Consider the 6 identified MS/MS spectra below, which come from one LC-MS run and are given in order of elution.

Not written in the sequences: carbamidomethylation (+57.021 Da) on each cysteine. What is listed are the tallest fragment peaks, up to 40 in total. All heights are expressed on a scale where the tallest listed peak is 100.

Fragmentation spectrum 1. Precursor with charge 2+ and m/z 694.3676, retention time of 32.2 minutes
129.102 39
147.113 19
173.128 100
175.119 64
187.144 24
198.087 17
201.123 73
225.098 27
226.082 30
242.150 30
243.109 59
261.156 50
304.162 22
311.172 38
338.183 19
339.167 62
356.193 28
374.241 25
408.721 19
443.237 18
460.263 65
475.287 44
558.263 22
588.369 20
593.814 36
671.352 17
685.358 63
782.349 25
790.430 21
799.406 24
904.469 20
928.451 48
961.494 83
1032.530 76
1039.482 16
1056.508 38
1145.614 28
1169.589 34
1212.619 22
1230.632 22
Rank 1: SILQEQLDRER as its M+1 isotope [probable, 90%]
Chemical formula: C57H99N19O21; Matched intensity: 47%; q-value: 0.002; Precursor neutral mass: 1386.721 Da (M+1 peak)
Peak labels: y1 = 175.12, y2 = 304.16, y3 = 460.26, y6^2 = 408.72, y9^2 = 593.81, b2 = 201.12, b10 = 1212.62, y3-NH3 = 443.24, y4-NH3 = 558.26, y5-NH3 = 671.35, y6-NH3 = 799.41, y7-NH3 = 928.45, y8-NH3 = 1056.51, y9-NH3 = 1169.59, a2 = 173.13, prec-NH3^2 = 685.36, LQ internal = 242.15

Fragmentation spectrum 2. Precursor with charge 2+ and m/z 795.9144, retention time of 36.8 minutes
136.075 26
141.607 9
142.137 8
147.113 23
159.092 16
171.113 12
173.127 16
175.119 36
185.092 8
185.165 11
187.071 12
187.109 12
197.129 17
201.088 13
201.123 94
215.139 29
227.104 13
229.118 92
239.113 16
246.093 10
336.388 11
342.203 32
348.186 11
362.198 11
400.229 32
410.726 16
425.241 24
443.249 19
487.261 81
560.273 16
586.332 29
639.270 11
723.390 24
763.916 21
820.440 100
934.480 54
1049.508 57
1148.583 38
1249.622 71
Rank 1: DLLTVN(deam)NPHVSPQR [confident, 98%]
Chemical formula: C68H111N21O23; Matched intensity: 77%; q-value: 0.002; Precursor neutral mass: 1589.814 Da
Peak labels: y1 = 175.12, y3 = 400.23, y4 = 487.26, y5 = 586.33, y6 = 723.39, y7 = 820.44, y7^2 = 410.73, y8 = 934.48, y9 = 1049.51, y10 = 1148.58, y11 = 1249.62, b2 = 229.12, b3 = 342.20, b4 = 443.25, b4-H2O = 425.24, a2 = 201.12, SP internal = 185.09, VS internal = 187.11, LT-H2O internal = 197.13, LT internal = 215.14

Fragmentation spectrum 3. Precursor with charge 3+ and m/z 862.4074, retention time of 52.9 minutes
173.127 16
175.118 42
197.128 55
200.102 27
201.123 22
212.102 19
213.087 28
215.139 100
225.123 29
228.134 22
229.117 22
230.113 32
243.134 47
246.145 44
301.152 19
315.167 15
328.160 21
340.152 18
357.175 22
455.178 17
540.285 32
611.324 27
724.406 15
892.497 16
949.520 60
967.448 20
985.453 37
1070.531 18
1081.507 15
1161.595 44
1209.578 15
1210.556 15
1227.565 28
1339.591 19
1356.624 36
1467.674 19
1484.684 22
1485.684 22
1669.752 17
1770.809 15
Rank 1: LNPDFCVDFGEEPDGPALAHEVR as its M+1 isotope [probable, 85%]
Chemical formula: C113H166N30O38S; Matched intensity: 23%; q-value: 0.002; Precursor neutral mass: 2584.200 Da (M+1 peak)
Peak labels: y1 = 175.12, y4 = 540.29, y5 = 611.32, y6 = 724.41, y8 = 892.50, y9 = 949.52, y11 = 1161.60, b2 = 228.13

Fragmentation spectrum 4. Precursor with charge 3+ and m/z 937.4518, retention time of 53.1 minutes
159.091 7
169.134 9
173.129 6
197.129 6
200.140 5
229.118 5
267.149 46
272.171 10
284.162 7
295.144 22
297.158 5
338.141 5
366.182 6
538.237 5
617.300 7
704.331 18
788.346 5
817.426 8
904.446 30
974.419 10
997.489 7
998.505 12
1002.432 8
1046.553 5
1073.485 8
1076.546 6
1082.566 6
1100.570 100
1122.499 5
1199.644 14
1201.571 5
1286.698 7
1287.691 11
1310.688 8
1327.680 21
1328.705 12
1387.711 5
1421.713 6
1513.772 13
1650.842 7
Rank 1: FFADGVSQGSYHWQVPVSVSSSANPR as its M+1 isotope [probable, 90%]
Chemical formula: C126H181N35O39; Matched intensity: 67%; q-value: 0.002; Precursor neutral mass: 2809.334 Da (M+1 peak)
Peak labels: y2 = 272.17, y8 = 817.43, y9 = 904.45, y11 = 1100.57, y12 = 1199.64, y13 = 1327.68, y14 = 1513.77, y15 = 1650.84, b2 = 295.14, b3 = 366.18, b5 = 538.24, y11-H2O = 1082.57, y13-NH3 = 1310.69, a2 = 267.15, VP-CO internal = 169.13, VP internal = 197.13, PVS internal = 284.16, imm W = 159.09

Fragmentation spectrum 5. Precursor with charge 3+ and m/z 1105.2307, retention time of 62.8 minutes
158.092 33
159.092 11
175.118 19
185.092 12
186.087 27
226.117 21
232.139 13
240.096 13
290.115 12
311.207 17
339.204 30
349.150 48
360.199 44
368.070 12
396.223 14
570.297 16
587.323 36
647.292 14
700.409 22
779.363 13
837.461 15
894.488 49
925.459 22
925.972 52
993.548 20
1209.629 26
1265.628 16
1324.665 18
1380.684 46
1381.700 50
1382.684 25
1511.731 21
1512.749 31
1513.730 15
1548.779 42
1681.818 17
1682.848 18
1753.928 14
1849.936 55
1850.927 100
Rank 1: NAYTTLDASGLSVGLPAGLMGNSEVGHLNIGAGR as its M+1 isotope [confident, 99%]
Chemical formula: C141H230N42O48S; Matched intensity: 70%; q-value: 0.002; Precursor neutral mass: 3312.670 Da (M+1 peak)
Peak labels: y1 = 175.12, y2 = 232.14, y4 = 360.20, y6 = 587.32, y7 = 700.41, y8 = 837.46, y9 = 894.49, y10 = 993.55, y12 = 1209.63, y14 = 1380.68, y15 = 1511.73, y17 = 1681.82, y19 = 1849.94, y19^2 = 925.46, y29^2 = 1381.70, b2 = 186.09, b3 = 349.15, b7 = 779.36, y6-NH3 = 570.30, b6-NH3 = 647.29, a2 = 158.09, PAG internal = 226.12, GLPA internal = 339.20, y19 M+1 = 1850.93

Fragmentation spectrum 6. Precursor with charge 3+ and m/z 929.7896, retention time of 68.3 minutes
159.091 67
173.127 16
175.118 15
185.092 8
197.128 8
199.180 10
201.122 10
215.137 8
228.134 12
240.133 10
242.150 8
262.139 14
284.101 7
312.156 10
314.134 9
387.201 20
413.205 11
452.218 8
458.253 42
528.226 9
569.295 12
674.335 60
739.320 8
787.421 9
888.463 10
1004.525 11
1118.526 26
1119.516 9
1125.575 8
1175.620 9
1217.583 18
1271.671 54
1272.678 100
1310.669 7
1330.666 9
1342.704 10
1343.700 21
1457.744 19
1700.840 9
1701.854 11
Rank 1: SIWAFGPDNSGPNILVDDTLPSEVDK as its M+1 isotope [probable, 85%]
Chemical formula: C124H188N30O43; Matched intensity: 35%; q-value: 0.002; Precursor neutral mass: 2786.347 Da (M+1 peak)
Peak labels: y2 = 262.14, y6 = 674.34, y7 = 787.42, y8 = 888.46, y11 = 1217.58, y12 = 1330.67, b2 = 201.12, b3 = 387.20, a2 = 173.13, PSE internal = 314.13, PSEVD internal = 528.23, imm W = 159.09

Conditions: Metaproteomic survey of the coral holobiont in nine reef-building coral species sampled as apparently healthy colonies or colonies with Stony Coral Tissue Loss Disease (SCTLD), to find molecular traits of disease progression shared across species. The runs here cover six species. The sample: organism: Dichocoenia stokesii; material: coral nubbin (tissue with skeleton). The enzyme used for digestion was trypsin. Data were collected on Orbitrap Fusion Lumos.